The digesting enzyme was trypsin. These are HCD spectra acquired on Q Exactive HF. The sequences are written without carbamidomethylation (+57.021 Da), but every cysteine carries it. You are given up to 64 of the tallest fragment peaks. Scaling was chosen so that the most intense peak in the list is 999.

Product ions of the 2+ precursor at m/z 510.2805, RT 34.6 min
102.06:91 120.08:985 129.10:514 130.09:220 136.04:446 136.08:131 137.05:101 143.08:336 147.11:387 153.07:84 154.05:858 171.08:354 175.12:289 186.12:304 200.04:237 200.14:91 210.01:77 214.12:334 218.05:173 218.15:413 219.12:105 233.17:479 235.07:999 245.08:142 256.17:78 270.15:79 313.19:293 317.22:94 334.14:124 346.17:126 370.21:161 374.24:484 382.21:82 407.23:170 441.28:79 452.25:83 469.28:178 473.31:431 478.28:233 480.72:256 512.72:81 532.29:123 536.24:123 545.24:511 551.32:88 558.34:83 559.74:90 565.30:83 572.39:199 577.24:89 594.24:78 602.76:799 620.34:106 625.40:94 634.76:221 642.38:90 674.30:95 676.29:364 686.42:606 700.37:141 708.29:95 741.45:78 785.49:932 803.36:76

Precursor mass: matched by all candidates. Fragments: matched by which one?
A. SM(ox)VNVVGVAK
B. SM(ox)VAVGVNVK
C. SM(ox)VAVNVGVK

A
Ion types: b and y; matched: 9 for A, 5 for B and 5 for C.

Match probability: 0.99
Annotated peaks:
129.10	y1-H2O
130.09	y1-NH3
147.11	y1
171.08	b2-CH4SO
200.14	y2-H2O
218.15	y2
235.07	b2
256.17	internal VVG
270.15	b3-CH4SO
313.19	internal VNV
317.22	y3
334.14	b3
370.21	internal NVVG
374.24	y4
473.31	y5
478.28	p-CH4SO^2
686.42	y7
785.49	y8